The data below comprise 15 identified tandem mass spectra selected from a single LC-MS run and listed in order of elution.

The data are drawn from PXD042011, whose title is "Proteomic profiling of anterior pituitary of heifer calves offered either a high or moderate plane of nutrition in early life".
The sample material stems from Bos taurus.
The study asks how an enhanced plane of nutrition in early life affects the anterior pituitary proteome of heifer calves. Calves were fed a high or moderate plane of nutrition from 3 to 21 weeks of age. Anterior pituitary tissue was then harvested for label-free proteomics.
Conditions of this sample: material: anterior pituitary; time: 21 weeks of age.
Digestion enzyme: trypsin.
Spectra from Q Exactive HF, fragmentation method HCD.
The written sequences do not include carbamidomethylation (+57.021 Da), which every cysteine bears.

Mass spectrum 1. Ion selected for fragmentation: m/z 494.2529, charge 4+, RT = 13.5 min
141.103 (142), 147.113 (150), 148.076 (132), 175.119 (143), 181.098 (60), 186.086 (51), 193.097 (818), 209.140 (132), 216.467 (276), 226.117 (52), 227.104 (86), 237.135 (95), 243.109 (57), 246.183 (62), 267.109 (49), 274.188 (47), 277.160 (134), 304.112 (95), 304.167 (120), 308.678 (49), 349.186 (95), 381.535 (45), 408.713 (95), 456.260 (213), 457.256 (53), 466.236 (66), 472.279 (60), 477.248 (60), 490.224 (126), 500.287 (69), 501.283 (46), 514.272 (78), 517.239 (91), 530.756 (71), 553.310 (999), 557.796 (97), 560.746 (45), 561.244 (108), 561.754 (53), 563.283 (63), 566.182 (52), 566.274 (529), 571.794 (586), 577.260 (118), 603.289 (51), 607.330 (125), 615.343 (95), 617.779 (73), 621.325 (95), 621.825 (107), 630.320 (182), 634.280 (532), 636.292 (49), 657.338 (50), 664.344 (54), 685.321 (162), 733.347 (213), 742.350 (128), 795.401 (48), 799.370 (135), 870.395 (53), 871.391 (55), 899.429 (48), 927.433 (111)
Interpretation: DRLETHRPHVVGSGGNDK
Est. probability: 0.90
Runners-up: -
Fragment annotation:
571.794  b(9)++
634.280  y(7)+
733.347  y(8)+
147.113  y(1)+
490.224  y(5)+
577.260  y(6)+
621.825  b(10)++ iso1
621.325  b(10)++
514.272  b(4)+
500.287  internal RLET
563.283  b(9)-NH3++
795.401  y(15)++
381.535  b(9)+++

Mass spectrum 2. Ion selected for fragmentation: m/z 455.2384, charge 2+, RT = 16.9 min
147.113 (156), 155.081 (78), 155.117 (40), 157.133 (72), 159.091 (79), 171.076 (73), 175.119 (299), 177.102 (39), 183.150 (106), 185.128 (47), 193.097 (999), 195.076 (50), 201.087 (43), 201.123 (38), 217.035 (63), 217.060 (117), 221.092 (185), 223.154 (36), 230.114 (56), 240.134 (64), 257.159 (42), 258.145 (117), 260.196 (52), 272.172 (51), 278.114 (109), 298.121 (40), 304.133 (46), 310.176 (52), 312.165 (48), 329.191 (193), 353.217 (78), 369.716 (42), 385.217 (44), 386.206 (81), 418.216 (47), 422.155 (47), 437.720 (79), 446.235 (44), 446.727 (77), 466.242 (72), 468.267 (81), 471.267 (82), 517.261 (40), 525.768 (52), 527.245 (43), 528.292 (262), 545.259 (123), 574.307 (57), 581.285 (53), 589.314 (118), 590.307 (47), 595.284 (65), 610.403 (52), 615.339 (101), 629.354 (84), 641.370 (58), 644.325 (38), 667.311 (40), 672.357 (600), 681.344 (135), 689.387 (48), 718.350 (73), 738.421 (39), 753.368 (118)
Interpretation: GYGFRGPR
Est. probability: 0.99
Runners-up: -
Fragment annotation:
193.097  a(2)+
672.357  y(6)-NH3+
175.119  y(1)+
329.191  y(3)+
221.092  b(2)+
278.114  b(3)+
615.339  y(5)-NH3+
468.267  y(4)-NH3+
155.081  internal GP
446.727  parent-NH3++
581.285  b(5)+
272.172  y(2)+
312.165  y(3)-NH3+
689.387  y(6)+
418.216  y(7)-NH3++
446.235  parent-H2O++

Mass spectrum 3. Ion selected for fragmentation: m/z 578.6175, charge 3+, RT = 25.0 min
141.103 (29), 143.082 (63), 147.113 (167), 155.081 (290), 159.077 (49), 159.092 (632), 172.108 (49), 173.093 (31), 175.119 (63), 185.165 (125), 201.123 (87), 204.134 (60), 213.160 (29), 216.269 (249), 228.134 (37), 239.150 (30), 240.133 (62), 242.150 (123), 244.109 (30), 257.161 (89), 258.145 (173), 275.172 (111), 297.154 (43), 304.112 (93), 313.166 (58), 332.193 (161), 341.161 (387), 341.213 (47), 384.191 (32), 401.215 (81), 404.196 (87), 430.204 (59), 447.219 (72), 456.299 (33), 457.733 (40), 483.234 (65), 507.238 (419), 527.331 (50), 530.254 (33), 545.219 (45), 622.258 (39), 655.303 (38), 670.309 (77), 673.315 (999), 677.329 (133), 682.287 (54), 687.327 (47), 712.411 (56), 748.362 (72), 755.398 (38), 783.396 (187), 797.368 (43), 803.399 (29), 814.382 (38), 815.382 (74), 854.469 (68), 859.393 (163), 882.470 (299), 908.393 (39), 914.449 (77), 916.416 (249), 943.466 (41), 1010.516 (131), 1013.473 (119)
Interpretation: RVTVAGQNCAFEPER
Est. probability: 0.90
Runners-up: -
Fragment annotation:
677.329  y(5)+
401.215  y(3)+
748.362  y(6)+
175.119  y(1)+
712.411  b(7)+
527.331  b(5)+
908.393  y(7)+
456.299  b(4)+
530.254  y(4)+
384.191  y(3)-NH3+
239.150  b(2)-NH3+
Looks chimeric with: AAPGWPEDGAGK [z=2] - b(2)+ 143.082, y(1)+ 147.113, y(2)+ 204.134, b(3)+ 240.133, y(3)+ 275.172, b(4)+ 297.154, y(4)+ 332.193, y(5)+ 447.219, b(5)+ 483.234, y(7)+ 673.315, y(8)+ 859.393, y(9)+ 916.416, y(10)+ 1013.473

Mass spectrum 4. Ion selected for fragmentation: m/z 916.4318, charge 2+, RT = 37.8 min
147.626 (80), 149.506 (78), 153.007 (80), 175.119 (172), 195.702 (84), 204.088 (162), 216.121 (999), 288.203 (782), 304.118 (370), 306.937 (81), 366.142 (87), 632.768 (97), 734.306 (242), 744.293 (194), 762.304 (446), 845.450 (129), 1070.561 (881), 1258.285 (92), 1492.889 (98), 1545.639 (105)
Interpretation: (pyro)-QPVDDSHPQLNSQDLR
Est. probability: 0.90
Runners-up: -
Fragment annotation:
1070.561  y(9)+
288.203  y(2)+
762.304  b(7)+
734.306  a(7)+
744.293  b(7)-H2O+
175.119  y(1)+
845.450  y(7)+

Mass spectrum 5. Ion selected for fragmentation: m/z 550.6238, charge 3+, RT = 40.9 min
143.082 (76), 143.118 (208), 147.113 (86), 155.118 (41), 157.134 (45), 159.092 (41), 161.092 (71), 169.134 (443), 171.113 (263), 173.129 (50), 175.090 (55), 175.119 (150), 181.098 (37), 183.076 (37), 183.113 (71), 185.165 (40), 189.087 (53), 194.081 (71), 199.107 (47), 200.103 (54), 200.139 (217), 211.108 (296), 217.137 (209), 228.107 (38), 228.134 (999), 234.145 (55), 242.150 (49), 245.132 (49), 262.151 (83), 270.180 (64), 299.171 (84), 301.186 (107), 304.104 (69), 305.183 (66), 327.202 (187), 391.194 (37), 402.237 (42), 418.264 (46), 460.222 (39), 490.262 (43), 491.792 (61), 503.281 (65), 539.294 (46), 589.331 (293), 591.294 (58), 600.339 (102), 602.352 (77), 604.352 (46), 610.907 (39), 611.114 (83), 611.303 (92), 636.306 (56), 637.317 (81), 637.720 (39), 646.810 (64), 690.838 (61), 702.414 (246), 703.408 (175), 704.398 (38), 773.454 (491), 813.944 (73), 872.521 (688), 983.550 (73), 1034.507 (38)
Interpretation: VAVAQFSDDVKVESR
Est. probability: 0.98
Runners-up: -
Fragment annotation:
171.113  b(2)+
143.118  a(2)+
175.119  y(1)+
600.339  y(5)-H2O+
262.151  y(2)+
646.810  y(11)-NH3++
270.180  b(3)+
690.838  y(12)++
591.294  y(10)++
490.262  y(4)+
1034.507  y(9)+
391.194  y(3)+

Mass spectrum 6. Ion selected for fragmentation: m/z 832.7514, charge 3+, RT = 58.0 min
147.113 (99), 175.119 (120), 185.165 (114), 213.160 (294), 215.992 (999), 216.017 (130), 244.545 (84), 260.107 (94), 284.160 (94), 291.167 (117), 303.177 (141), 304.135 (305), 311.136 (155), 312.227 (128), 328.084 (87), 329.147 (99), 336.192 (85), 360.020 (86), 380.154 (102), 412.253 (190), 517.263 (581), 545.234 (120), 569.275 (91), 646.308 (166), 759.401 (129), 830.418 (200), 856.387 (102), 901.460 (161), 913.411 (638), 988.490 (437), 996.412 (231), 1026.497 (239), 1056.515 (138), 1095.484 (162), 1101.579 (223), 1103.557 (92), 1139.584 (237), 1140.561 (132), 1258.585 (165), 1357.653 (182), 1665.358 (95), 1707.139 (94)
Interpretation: KPSVPETEADGFVLLGDTAHEQR
Est. probability: 0.90
Runners-up: -
Fragment annotation:
913.411  y(8)+
1026.497  y(9)+
1139.584  y(10)+
412.253  b(4)+
1357.653  b(13)+
1258.585  b(12)+
303.177  y(2)+
175.119  y(1)+
856.387  y(7)+
284.160  internal PSV
569.275  y(4)+
Looks chimeric with: EAQSFISAAIEPESGK [z=2] - y(1)+ 147.113, y(3)+ 291.167, b(3)+ 329.147, y(5)+ 517.263, y(8)+ 830.418, y(9)+ 901.460, y(10)+ 988.490, y(11)+ 1101.579

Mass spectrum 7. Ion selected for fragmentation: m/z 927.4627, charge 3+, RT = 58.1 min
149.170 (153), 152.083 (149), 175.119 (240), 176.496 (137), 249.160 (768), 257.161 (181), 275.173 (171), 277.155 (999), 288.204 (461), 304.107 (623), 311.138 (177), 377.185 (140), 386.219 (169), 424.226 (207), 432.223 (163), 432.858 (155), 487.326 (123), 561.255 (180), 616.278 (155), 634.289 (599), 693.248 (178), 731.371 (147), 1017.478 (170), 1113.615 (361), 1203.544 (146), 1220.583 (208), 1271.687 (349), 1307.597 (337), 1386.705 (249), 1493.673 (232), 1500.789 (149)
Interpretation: KFQDDPDGLHQLDGTPLTAEDIVQK
Est. probability: 0.90
Runners-up: -
Fragment annotation:
634.289  b(5)+
1113.615  y(10)+
1271.687  y(12)+
1386.705  y(13)+
257.161  y(2)-H2O+
275.173  y(2)+
386.219  b(3)-H2O+
616.278  b(5)-H2O+
487.326  y(4)+

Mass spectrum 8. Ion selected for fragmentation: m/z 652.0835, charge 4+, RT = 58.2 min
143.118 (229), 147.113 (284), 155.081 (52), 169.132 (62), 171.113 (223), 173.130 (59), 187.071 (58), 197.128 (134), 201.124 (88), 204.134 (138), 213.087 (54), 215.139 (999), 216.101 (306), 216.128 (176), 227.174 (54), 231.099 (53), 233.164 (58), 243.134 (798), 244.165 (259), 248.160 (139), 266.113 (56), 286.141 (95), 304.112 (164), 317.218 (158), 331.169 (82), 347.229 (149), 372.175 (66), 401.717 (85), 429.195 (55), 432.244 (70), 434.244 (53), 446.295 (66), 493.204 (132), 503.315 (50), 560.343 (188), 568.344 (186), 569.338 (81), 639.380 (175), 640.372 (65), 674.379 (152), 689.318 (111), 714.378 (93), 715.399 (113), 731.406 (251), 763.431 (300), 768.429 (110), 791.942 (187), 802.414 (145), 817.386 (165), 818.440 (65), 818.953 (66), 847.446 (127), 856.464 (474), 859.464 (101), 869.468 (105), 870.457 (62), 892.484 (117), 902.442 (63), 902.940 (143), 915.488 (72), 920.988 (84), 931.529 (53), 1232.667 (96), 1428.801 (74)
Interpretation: VGELKDDDFERISELGAGNGGVVTK
Est. probability: 0.99
Runners-up: -
Fragment annotation:
215.139  y(4)-NH3++
147.113  y(1)+
731.406  y(8)+
560.343  y(6)+
817.386  b(14)++
674.379  y(7)+
347.229  y(3)+
248.160  y(2)+
859.464  y(10)+
286.141  b(3)+
714.378  y(8)-NH3+
401.717  y(9)++
446.295  y(4)+
902.442  b(16)++
503.315  y(5)+
Looks chimeric with: LEEGPPVTTVLTREDGLK [z=3] - b(2)+ 243.134, y(3)+ 317.218, b(3)+ 372.175, b(4)+ 429.195, y(4)+ 432.244, y(7)+ 818.440, y(13)+ 1428.801

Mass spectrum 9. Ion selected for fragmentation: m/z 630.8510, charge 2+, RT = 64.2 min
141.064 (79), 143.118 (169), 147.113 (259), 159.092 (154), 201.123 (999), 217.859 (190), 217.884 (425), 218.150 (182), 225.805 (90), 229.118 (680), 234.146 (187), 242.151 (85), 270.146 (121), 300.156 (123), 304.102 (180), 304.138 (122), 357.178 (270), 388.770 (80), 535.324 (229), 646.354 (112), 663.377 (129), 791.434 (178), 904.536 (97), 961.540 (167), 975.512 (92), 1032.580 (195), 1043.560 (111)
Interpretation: DLAGIQQGFLAK
Est. probability: 0.99
Runners-up: -
Fragment annotation:
201.123  a(2)+
229.118  b(2)+
357.178  b(4)+
147.113  y(1)+
535.324  y(5)+
1032.580  y(10)+
218.150  y(2)+
791.434  y(7)+
961.540  y(9)+
663.377  y(6)+
300.156  b(3)+
646.354  y(6)-NH3+
1043.560  b(10)+
904.536  y(8)+
242.151  internal IQ

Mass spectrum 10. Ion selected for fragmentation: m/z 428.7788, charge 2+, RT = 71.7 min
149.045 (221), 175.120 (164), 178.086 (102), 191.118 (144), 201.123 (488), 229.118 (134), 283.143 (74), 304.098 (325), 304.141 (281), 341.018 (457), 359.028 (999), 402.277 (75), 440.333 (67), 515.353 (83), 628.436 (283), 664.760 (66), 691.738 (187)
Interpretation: DLLLALAK
Est. probability: 0.90
Runners-up: -
Fragment annotation:
201.123  a(2)+
628.436  y(6)+
229.118  b(2)+
515.353  y(5)+
402.277  y(4)+

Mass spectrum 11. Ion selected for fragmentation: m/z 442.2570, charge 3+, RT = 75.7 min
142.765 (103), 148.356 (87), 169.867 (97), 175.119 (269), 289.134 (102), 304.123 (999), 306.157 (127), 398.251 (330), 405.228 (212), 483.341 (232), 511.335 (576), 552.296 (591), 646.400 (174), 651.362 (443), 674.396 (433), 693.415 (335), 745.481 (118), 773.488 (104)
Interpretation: RLQLYVFVMR
Est. probability: 0.99
Runners-up: -
Fragment annotation:
552.296  y(4)+
511.335  b(4)+
651.362  y(5)+
674.396  b(5)+
398.251  b(3)+
175.119  y(1)+
483.341  a(4)+
405.228  y(3)+
646.400  a(5)+
306.157  y(2)+
289.134  y(2)-NH3+

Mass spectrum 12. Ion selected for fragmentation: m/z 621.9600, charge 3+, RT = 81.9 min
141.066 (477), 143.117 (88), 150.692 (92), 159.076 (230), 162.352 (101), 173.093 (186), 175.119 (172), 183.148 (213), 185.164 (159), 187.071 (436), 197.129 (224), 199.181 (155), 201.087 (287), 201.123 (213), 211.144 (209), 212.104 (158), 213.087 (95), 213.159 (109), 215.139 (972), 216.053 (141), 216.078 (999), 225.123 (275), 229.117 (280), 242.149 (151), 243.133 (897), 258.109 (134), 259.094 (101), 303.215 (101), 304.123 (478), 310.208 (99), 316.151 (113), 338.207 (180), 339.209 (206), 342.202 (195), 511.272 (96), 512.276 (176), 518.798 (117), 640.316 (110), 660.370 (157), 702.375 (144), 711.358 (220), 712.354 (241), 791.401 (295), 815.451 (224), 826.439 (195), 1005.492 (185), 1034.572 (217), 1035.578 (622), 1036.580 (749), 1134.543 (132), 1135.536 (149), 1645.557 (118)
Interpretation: ADAEETLEDVMEEVRK
Est. probability: 0.90
Runners-up: -
Fragment annotation:
187.071  b(2)+
791.401  y(6)+
159.076  a(2)+
1005.492  y(8)+
660.370  y(5)+
1135.536  y(9)+ iso1
258.109  b(3)+
1134.543  y(9)+
303.215  y(2)+

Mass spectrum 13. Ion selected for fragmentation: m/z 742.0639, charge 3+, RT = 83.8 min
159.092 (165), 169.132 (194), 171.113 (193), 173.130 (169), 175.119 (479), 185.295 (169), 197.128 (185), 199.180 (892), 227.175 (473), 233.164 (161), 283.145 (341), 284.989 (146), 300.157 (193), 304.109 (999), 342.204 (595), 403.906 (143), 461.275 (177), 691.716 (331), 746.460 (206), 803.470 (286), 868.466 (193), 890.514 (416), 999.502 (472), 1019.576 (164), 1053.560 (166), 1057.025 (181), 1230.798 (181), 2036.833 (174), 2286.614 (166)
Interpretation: ILDFPARQETYSGPTLFLR
Est. probability: 0.90
Runners-up: -
Fragment annotation:
199.180  a(2)+
342.204  b(3)+
175.119  y(1)+
227.175  b(2)+
999.502  y(17)++
890.514  y(8)+
803.470  y(7)+
746.460  y(6)+
868.466  y(15)++
1053.560  y(9)+

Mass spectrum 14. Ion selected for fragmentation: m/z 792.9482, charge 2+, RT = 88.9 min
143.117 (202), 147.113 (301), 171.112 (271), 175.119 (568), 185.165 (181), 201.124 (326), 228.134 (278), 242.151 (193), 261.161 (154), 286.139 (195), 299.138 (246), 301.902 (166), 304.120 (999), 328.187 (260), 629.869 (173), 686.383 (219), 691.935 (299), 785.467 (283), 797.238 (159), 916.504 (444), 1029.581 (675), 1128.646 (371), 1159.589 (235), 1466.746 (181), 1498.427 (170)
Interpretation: QSVAAVLMVAQLAQR
Est. probability: 0.90
Runners-up: -
Fragment annotation:
1029.581  y(9)+
175.119  y(1)+
916.504  y(8)+
1128.646  y(10)+
785.467  y(7)+
686.383  y(6)+
242.151  internal VAA

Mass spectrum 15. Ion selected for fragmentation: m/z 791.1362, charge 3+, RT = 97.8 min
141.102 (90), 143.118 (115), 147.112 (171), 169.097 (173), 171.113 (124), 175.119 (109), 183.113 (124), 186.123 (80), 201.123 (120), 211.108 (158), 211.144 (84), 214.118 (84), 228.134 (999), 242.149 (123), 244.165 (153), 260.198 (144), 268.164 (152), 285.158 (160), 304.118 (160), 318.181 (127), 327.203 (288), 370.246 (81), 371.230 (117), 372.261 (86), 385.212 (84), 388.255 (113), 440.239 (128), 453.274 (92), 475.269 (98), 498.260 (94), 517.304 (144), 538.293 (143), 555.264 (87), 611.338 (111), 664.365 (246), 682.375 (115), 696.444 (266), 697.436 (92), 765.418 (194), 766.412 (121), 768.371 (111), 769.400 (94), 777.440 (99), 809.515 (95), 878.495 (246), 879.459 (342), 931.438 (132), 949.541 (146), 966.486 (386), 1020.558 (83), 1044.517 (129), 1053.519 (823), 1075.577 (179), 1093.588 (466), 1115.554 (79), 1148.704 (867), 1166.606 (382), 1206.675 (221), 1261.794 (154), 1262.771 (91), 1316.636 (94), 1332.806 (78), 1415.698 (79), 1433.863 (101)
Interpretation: LNVAAELVQTALPLELPQVKPK
Est. probability: 0.99
Runners-up: -
Fragment annotation:
228.134  b(2)+
1148.704  y(10)+
1093.588  b(11)-NH3+
327.203  b(3)+
696.444  y(6)+
1206.675  b(12)-NH3+
147.112  y(1)+
285.158  internal NVA
211.108  b(2)-NH3+
1261.794  y(11)+
244.165  y(2)+
242.149  internal VAA
809.515  y(7)+
453.274  internal LPLE
372.261  y(3)+
1332.806  y(12)+
Looks chimeric with: FGLALAVAGGVVNSALYNVDAGHR [z=3] - y(1)+ 175.119, b(3)+ 318.181, y(4)+ 440.239, y(5)+ 555.264, y(7)+ 768.371, y(8)+ 931.438, y(9)+ 1044.517, y(10)+ 1115.554, y(12)+ 1316.636, y(13)+ 1415.698